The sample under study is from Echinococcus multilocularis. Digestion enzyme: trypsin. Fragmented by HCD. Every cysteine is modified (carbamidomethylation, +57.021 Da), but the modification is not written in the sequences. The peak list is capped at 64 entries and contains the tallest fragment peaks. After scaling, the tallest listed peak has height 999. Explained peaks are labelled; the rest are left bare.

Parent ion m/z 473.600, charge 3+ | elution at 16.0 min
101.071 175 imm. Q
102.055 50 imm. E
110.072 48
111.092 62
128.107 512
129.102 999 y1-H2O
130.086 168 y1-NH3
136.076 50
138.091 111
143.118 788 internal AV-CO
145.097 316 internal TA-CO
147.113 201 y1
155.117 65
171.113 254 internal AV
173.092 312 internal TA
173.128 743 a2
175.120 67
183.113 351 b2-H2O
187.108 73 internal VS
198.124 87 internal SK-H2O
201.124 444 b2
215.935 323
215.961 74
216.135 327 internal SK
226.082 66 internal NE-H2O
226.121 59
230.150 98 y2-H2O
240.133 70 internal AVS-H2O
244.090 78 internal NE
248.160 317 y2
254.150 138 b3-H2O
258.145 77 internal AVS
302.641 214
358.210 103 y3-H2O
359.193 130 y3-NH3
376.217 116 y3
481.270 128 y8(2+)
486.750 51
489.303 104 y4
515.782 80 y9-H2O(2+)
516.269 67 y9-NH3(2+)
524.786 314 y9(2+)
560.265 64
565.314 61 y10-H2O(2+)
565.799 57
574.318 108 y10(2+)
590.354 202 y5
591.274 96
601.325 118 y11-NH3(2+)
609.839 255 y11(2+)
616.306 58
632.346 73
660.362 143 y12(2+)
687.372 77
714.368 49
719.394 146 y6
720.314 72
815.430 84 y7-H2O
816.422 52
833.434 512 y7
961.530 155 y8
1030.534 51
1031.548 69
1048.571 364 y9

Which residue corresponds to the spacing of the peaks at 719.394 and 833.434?
The gap comes to 114.040. The residue that fits is asparagine (N), residue mass 114.043.

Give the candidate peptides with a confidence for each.
VTAVSKNETLQTK [very strong]